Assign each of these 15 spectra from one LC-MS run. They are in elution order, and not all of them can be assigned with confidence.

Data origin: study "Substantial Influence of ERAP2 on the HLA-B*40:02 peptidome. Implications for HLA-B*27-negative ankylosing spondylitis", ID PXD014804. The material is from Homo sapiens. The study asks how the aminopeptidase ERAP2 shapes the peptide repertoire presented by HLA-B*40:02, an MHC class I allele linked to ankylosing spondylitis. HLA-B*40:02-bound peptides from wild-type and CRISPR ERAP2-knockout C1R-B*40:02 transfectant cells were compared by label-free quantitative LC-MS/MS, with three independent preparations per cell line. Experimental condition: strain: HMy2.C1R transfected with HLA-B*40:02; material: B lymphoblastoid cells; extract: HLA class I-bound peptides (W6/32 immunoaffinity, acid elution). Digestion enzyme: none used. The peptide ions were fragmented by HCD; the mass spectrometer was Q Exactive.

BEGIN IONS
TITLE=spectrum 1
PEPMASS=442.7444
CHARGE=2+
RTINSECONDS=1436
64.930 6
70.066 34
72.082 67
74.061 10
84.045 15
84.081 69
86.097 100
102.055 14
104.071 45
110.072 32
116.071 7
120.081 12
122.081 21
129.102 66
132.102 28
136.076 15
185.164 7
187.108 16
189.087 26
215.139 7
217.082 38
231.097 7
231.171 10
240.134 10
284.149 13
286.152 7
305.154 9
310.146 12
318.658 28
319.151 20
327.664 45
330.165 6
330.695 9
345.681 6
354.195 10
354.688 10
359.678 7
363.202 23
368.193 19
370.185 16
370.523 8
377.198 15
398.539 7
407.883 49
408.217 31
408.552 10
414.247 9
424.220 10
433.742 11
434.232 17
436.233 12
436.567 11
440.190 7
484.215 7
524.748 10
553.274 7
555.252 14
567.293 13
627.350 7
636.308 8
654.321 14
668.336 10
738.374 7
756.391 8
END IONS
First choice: KETAHSVL
Probability: 0.80
Runners-up: KETHASVI - 0.20
The evidence is split between these peptides.
Peak labels (best match):
72.082  Imm-V
74.061  Imm-T
84.045  Imm-E-H2O
84.081  Imm-K-NH3
86.097  Imm-L/I
102.055  Imm-E
110.072  Imm-H
132.102  y1
231.171  y2
240.134  b2-H2O
284.149  b5^2+
318.658  b6-H2O^2+
319.151  b6-NH3^2+
327.664  b6^2+
368.193  b7-H2O^2+
377.198  b7^2+
433.742  prec-H2O^2+
434.232  prec-NH3^2+
567.293  b5
627.350  y6
636.308  b6-H2O
654.321  b6
738.374  y7-H2O
756.391  y7

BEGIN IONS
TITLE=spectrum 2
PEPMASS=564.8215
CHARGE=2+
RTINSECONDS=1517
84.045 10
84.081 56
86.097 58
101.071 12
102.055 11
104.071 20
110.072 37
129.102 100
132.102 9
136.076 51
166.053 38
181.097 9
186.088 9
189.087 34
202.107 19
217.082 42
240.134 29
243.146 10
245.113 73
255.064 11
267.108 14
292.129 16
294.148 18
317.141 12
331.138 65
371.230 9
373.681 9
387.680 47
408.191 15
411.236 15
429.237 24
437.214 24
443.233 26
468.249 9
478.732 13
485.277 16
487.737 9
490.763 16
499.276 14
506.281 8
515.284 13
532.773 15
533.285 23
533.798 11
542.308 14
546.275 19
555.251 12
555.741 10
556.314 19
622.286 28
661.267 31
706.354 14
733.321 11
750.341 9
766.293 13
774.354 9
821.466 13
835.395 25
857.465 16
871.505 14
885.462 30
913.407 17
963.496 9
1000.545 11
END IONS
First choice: KEINKAQNAI
Probability: 0.90
Runners-up: none close
Peak labels:
84.045  Imm-E-H2O
84.081  Imm-K-NH3
86.097  Imm-L/I
101.071  Imm-Q
102.055  Imm-E
132.102  y1
240.134  b2-H2O
371.230  b3
468.249  b4-NH3
485.277  b4
490.763  b9-NH3^2+
499.276  b9^2+
556.314  prec-NH3^2+
871.505  y8
1000.545  y9

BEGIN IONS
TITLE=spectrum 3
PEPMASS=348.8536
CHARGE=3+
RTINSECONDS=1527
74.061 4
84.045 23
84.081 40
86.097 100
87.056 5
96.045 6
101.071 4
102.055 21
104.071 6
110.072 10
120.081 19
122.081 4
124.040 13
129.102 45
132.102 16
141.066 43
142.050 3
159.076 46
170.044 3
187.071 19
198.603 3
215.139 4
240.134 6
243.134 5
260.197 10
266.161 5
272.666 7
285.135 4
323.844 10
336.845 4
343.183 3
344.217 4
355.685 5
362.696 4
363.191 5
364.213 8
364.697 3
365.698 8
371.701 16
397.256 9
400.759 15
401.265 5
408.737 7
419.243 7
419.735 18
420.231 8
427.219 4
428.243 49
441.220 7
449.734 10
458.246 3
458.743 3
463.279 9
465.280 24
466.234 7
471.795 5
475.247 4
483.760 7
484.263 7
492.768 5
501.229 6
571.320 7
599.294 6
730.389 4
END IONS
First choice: GEKGEFHKL
Probability: 0.99
Runners-up: none close
Peak labels:
84.045  Imm-E-H2O
84.081  Imm-K-NH3
86.097  Imm-L/I
102.055  Imm-E
110.072  Imm-H
120.081  Imm-F
132.102  y1
159.076  a2
187.071  b2
260.197  y2
272.666  y4^2+
365.698  y6^2+
397.256  y3
501.229  b5
730.389  y6

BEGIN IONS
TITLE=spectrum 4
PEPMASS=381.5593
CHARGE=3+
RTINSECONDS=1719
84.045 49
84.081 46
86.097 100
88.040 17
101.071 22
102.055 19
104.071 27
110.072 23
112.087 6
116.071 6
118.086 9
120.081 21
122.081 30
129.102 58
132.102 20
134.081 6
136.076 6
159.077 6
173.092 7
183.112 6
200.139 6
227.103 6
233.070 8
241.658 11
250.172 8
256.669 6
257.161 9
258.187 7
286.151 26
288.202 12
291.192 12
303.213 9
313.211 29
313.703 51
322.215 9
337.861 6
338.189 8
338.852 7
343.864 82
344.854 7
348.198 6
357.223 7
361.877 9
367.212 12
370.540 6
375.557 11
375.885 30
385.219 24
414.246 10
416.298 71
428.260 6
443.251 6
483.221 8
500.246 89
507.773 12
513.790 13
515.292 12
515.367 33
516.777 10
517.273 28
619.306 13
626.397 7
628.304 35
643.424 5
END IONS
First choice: REVDQVKRL
Probability: 0.99
Runners-up: none close
Peak labels:
84.045  Imm-E-H2O
84.081  Imm-K-NH3
86.097  Imm-L/I
88.040  Imm-D
101.071  Imm-Q
102.055  Imm-E
112.087  Imm-R-NH3
132.102  y1
200.139  y3-NH3^2+
258.187  y4^2+
286.151  b2
288.202  y2
313.703  y5-NH3^2+
322.215  y5^2+
357.223  a3
367.212  b3-H2O
375.557  prec-H2O^3+
375.885  prec-NH3^3+
385.219  b3
416.298  y3
483.221  b4-NH3
500.246  b4
515.367  y4
626.397  y5-NH3
628.304  b5
643.424  y5

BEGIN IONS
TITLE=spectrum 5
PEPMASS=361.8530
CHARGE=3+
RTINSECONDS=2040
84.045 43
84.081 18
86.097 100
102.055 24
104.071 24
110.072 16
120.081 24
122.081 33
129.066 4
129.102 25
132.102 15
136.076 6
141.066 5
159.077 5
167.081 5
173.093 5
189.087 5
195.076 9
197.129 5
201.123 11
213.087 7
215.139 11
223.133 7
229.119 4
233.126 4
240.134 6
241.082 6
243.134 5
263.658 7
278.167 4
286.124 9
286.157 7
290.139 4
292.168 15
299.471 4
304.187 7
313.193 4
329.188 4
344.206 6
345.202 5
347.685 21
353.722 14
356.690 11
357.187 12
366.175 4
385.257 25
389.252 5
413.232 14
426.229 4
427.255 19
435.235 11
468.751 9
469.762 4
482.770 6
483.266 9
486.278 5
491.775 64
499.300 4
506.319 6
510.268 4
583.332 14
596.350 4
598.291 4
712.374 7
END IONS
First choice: EELEGHRTL
Probability: 0.99
Runners-up: none close
Peak labels:
84.045  Imm-E-H2O
86.097  Imm-L/I
102.055  a1
110.072  Imm-H
132.102  y1
215.139  y2-H2O
241.082  b2-H2O
263.658  y4^2+
292.168  y5^2+
347.685  y6-H2O^2+
356.690  y6^2+
389.252  y3
413.232  y7^2+
468.751  y8-H2O^2+
583.332  y5
712.374  y6

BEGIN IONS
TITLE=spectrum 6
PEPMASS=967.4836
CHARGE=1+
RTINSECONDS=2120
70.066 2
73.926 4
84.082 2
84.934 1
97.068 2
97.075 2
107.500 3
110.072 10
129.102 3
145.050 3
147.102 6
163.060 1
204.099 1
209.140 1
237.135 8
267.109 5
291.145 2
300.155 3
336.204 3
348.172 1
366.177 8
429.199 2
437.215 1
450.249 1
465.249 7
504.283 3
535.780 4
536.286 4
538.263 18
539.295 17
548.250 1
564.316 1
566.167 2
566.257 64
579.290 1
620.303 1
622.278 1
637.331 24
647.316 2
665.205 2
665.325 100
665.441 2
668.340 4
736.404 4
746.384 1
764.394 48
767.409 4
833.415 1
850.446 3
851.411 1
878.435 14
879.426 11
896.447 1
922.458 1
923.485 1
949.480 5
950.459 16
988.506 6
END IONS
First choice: AEVEHVVNA
Probability: 0.99
Runners-up: none close
Peak labels:
110.072  Imm-H
204.099  y2
209.140  internal HV-CO
237.135  internal HV
267.109  internal EH
300.155  b3
336.204  internal HVV
366.177  internal VEH
429.199  b4
450.249  internal HVVN
465.249  internal VEHV
538.263  a5
539.295  y5
548.250  b5-H2O
566.257  b5
637.331  a6
647.316  b6-H2O
665.325  b6
668.340  y6
736.404  a7
746.384  b7-H2O
764.394  b7
767.409  y7
850.446  a8
878.435  b8
879.426  y8-NH3
896.447  y8
949.480  prec-H2O
950.459  prec-NH3

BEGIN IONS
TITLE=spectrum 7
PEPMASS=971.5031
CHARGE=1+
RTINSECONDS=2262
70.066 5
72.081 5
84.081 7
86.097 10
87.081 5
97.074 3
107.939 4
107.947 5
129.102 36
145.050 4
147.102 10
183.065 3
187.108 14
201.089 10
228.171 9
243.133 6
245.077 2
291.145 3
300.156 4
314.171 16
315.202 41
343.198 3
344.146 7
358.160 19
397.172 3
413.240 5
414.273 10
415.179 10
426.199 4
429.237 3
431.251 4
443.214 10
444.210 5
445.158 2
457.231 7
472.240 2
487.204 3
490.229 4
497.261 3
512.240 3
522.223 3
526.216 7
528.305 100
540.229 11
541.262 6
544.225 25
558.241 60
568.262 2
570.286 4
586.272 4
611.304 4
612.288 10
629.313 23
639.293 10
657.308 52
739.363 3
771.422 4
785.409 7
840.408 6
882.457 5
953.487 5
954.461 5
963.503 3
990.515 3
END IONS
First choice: AEIEDVKPA
Probability: 0.99
Runners-up: none close
Peak labels:
70.066  Imm-P
72.081  Imm-V
84.081  Imm-K-NH3
86.097  Imm-L/I
187.108  y2
201.089  b2
228.171  internal VK
243.133  internal EI
245.077  internal ED
314.171  b3
315.202  y3
343.198  internal DVK
344.146  internal EDV
358.160  internal IED
414.273  y4
443.214  b4
457.231  internal IEDV
472.240  internal EDVK
487.204  internal EIED
540.229  b5-H2O
558.241  b5
629.313  a6
639.293  b6-H2O
657.308  b6
771.422  y7
785.409  b7
882.457  b8
953.487  prec-H2O

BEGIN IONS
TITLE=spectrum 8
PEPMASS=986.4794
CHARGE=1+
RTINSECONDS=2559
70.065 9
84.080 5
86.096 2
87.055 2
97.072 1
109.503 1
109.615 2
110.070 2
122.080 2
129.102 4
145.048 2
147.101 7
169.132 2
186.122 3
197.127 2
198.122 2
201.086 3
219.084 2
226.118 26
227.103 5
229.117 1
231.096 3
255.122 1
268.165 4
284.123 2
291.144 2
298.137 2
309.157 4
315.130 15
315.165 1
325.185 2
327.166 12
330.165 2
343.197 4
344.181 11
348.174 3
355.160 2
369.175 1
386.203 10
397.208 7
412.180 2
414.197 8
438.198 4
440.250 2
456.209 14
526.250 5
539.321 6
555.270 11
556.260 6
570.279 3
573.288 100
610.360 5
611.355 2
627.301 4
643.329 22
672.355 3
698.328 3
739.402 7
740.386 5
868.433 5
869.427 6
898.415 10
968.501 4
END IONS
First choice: AENVPQTEV
Probability: 0.99
Runners-up: none close
Peak labels:
70.065  Imm-P
87.055  Imm-N
169.132  internal VP-CO
197.127  internal VP
198.122  internal PQ-CO
201.086  b2
226.118  internal PQ
229.117  y2-H2O
231.096  internal TE
309.157  internal PQT-H2O
315.130  b3
325.185  internal VPQ
327.166  internal PQT
330.165  y3-H2O
348.174  y3
386.203  a4
414.197  b4
456.209  internal PQTE
555.270  y5-H2O
556.260  y5-NH3
573.288  y5
672.355  y6
898.415  y8-NH3
Another precursor seems to contribute: KDVPVAEEV [z=1] - b3 343.197, b4 440.250, b5 539.321, y6 643.329, b7 739.402, b8 868.433

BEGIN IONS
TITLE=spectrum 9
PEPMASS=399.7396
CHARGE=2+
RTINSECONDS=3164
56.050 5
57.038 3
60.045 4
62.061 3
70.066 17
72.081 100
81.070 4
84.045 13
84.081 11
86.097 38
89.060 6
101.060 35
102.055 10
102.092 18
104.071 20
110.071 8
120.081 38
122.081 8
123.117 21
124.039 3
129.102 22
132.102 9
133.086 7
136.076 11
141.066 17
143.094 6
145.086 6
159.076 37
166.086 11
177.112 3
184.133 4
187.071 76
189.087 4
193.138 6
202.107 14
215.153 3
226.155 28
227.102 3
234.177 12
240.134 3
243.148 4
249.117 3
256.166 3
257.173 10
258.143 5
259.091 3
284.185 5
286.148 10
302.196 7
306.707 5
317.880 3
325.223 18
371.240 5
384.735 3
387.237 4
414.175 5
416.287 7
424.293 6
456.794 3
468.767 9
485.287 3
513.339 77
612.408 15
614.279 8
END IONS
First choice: GEVPKVGL
Probability: 0.95
Runners-up: none close
Peak labels:
70.066  Imm-P
72.081  Imm-V
84.045  Imm-E-H2O
84.081  Imm-K-NH3
86.097  Imm-L/I
102.055  Imm-E
132.102  y1
159.076  a2
187.071  b2
226.155  internal PK
257.173  y5^2+
258.143  a3
306.707  y6^2+
325.223  internal VPK
416.287  y4
424.293  internal VPKV
513.339  y5
612.408  y6

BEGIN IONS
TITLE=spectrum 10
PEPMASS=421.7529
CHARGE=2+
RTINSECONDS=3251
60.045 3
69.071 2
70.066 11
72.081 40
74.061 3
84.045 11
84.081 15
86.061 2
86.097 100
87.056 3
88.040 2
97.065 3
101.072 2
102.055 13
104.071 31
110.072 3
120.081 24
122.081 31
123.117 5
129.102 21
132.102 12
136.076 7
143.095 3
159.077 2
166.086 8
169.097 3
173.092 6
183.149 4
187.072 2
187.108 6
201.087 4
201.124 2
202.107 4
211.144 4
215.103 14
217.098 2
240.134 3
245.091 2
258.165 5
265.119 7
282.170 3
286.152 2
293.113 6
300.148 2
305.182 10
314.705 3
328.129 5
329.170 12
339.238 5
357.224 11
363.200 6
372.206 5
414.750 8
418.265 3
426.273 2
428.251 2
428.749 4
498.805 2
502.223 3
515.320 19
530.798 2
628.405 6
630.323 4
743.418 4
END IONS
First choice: VDLPIKSA
Probability: 0.98
Runners-up: none close
Peak labels:
60.045  Imm-S
70.066  Imm-P
72.081  Imm-V
84.081  Imm-K-NH3
86.097  Imm-L/I
88.040  Imm-D
159.077  y2-H2O
183.149  internal LP-CO
187.108  a2
201.124  y4-NH3^2+
211.144  internal LP
215.103  b2
258.165  y5^2+
305.182  y3
314.705  y6^2+
339.238  internal PIK
418.265  y4
426.273  internal PIKS
515.320  y5
628.405  y6
743.418  y7

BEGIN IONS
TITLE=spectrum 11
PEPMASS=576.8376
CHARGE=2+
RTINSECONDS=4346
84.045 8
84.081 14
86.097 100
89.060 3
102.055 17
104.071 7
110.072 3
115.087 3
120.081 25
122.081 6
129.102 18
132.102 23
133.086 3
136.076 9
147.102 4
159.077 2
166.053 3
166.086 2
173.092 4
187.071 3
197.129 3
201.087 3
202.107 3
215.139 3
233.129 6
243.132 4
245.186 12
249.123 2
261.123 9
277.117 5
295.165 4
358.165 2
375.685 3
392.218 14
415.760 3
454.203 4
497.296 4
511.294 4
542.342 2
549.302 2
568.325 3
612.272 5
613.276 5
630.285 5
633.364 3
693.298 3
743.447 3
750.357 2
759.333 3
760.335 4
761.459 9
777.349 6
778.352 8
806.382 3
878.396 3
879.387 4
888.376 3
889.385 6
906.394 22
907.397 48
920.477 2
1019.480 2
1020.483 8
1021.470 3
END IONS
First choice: KEYKLVPYL
Probability: 0.99
Runners-up: none close
Peak labels:
84.045  Imm-E-H2O
84.081  Imm-K-NH3
86.097  Imm-L/I
102.055  Imm-E
132.102  y1
136.076  Imm-Y
295.165  y2
392.218  y3
511.294  b8^2+
549.302  b4
568.325  prec-NH3^2+
743.447  b6-H2O
761.459  b6
Another precursor seems to contribute: EERSQFEIL [z=2] - y2 245.186, b5 630.285, b6 777.349, b7 906.394, b8 1019.480

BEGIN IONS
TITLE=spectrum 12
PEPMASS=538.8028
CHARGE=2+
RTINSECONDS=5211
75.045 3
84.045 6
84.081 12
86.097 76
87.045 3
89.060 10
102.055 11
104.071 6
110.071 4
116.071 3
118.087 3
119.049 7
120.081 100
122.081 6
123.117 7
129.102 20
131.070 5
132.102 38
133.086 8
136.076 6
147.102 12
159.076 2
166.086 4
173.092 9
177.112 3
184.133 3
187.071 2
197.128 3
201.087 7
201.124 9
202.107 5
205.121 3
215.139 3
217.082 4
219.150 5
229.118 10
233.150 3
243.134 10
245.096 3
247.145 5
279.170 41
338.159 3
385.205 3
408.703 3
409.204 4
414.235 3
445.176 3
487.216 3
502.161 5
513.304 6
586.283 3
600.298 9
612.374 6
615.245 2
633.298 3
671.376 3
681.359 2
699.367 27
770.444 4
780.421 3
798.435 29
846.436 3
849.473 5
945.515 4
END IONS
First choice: GEKGDIVVFL
Probability: 0.95
Runners-up: none close
Peak labels:
84.045  Imm-E-H2O
84.081  Imm-K-NH3
86.097  Imm-L/I
102.055  Imm-E
120.081  Imm-F
132.102  y1
159.076  a2
187.071  b2
201.124  internal DI-CO
219.150  internal VF-CO
229.118  internal DI
247.145  internal VF
279.170  y2
385.205  internal GDIV
414.235  internal KGDI
487.216  b5
600.298  b6
671.376  a7
681.359  b7-H2O
699.367  b7
770.444  a8
780.421  b8-H2O
798.435  b8

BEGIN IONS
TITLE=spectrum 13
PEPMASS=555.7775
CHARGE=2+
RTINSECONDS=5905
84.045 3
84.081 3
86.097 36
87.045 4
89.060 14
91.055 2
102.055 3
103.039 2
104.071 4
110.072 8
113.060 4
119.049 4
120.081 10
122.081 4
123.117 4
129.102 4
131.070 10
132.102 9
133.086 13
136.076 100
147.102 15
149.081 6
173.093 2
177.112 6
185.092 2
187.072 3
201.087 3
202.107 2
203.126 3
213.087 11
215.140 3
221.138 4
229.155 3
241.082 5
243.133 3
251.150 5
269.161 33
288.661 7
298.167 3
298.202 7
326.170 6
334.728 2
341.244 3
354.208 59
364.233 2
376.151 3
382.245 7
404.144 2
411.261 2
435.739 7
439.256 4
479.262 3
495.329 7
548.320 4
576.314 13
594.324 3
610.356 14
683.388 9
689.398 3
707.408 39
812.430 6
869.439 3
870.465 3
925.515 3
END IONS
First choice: [Gln->pyro-Glu]-QEYPDLIHI
Probability: 0.99
Runners-up: none close
Peak labels:
84.045  a1
86.097  Imm-L/I
102.055  Imm-E
110.072  Imm-H
132.102  y1
136.076  Imm-Y
213.087  a2
241.082  b2
251.150  y2-H2O
269.161  y2
326.170  internal PDL
354.208  y6^2+
364.233  y3-H2O
376.151  a3
382.245  y3
404.144  b3
435.739  y7^2+
439.256  internal PDLI
479.262  internal DLIH
495.329  y4
576.314  internal PDLIH
610.356  y5
689.398  y6-H2O
707.408  y6
870.465  y7

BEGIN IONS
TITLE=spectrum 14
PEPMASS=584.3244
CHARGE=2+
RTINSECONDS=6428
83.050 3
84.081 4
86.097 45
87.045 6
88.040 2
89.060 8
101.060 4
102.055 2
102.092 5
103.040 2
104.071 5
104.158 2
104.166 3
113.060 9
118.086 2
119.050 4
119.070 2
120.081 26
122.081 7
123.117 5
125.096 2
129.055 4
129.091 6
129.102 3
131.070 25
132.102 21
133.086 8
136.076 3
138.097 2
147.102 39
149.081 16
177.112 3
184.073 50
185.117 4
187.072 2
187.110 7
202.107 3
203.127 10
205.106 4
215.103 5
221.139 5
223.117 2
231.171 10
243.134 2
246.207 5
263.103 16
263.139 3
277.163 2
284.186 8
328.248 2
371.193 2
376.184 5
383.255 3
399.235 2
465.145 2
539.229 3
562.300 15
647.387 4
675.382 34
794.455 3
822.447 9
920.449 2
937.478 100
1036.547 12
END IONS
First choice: RELYLFDVL
Probability: 0.99
Runners-up: none close
Peak labels:
86.097  Imm-L/I
88.040  Imm-D
102.055  Imm-E
120.081  Imm-F
132.102  y1
136.076  Imm-Y
187.110  internal DV-CO
215.103  internal DV
231.171  y2
243.134  internal EL
263.103  internal FD
376.184  internal LFD
399.235  b3
562.300  b4
647.387  a5
675.382  b5
794.455  a6
822.447  b6
920.449  b7-NH3
937.478  b7
1036.547  b8

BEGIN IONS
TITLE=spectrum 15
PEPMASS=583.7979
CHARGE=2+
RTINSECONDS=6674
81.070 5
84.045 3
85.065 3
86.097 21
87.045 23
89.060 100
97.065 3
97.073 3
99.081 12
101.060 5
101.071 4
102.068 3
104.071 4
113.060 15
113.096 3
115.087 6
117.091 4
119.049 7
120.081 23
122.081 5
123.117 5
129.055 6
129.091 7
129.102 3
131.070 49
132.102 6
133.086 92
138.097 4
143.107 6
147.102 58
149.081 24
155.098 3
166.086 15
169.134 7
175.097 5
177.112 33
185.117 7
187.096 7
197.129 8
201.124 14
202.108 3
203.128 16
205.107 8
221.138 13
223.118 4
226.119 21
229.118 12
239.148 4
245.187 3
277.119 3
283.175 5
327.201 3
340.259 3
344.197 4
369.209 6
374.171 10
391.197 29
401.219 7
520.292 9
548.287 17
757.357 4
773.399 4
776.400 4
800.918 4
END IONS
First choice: VEPVFGFPQF
Probability: 0.90
Runners-up: none close
Peak labels:
84.045  Imm-E-H2O
101.071  Imm-Q
120.081  Imm-F
166.086  y1
201.124  a2
229.118  b2
277.119  y2-NH3
374.171  y3-NH3
391.197  y3
776.400  b7